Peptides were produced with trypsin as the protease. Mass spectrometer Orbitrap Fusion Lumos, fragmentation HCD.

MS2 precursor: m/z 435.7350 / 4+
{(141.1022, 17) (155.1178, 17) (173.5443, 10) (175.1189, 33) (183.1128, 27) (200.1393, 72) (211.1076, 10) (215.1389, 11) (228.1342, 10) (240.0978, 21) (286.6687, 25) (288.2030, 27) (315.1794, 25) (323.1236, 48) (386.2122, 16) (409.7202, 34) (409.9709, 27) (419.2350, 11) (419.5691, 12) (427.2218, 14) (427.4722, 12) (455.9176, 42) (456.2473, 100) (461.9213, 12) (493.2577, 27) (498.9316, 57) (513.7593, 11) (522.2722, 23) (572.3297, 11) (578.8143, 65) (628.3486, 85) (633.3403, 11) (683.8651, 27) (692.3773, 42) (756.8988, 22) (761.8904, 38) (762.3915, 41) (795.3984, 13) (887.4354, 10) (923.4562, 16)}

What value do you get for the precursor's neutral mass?
With 1.00728 as the proton mass, (m/z − 1.00728) × 4 = 1738.911 Da.

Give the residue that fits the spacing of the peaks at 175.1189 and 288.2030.
Measured gap 113.0841 versus residue mass 113.0841: a match to leucine or isoleucine (L/I).

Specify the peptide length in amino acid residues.
14 residues long.

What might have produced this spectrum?
NLEQVLREEGHFLR
Certainty: 0.99

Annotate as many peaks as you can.
y10^2 = 628.3486, a2 = 200.1393, y9^2 = 578.8143, y11^2 = 692.3773, y1 = 175.1189, y11-NH3^2 = 683.8651, y2 = 288.2030, y4^2 = 286.6687, y5^2 = 315.1794, y8^2 = 522.2722, y12^2 = 756.8988, y9^3 = 386.2122, y11^3 = 461.9213, y10^3 M+1 = 419.5691, y8-NH3^2 = 513.7593, y4 = 572.3297, y10^3 = 419.2350, b2 = 228.1342, y7 = 887.4354, b2-NH3 = 211.1076

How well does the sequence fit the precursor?
The calculated m/z comes out at 435.7351, for an error of -0.3 ppm.